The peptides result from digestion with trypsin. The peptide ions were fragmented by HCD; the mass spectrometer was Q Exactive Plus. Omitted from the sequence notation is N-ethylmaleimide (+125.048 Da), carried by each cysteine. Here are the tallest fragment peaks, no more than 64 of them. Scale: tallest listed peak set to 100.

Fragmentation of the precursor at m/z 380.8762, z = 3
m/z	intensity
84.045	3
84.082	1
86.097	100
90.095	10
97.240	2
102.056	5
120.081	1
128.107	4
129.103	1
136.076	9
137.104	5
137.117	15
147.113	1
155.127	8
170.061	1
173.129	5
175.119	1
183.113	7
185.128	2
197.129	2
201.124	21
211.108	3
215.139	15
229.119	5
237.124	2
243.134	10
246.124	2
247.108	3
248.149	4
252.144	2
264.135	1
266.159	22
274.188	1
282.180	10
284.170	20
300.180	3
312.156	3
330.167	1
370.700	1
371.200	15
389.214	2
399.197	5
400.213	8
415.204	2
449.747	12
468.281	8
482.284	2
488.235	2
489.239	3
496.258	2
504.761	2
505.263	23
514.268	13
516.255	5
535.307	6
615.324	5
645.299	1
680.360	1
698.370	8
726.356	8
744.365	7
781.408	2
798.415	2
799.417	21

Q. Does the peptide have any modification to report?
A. Yes, the peptide bears a heavy SILAC label on K6 and a heavy SILAC label on K9.

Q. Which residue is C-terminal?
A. Lysine, symbol K.

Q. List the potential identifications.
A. IEVTYK[Label:13C(6)15N(2)]DEK[Label:13C(6)15N(2)]
Certainty: 0.99

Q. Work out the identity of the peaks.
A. 84.045 imm(E-H2O); 86.097 imm(L/I); 102.056 imm(E); 136.076 imm(Y); 137.117 y(1)-H2O; 155.127 y(1); 173.129 internal VT-CO; 183.113 internal VT-H2O; 201.124 internal VT; 211.108 internal EV-H2O; 215.139 a(2); 229.119 internal EV; 243.134 b(2); 252.144 internal K[Label:13C(6)15N(2)]D; 266.159 y(2)-H2O; 284.170 y(2); 300.180 internal YK[Label:13C(6)15N(2)]; 312.156 internal EVT-H2O; 330.167 internal EVT; 399.197 y(3); 400.213 y(6)++; 449.747 y(7)++; 505.263 y(8)-H2O++; 514.268 y(8)++; 516.255 internal TYK[Label:13C(6)15N(2)]D; 535.307 y(4); 680.360 y(5)-H2O; 698.370 y(5); 781.408 y(6)-H2O; 799.417 y(6)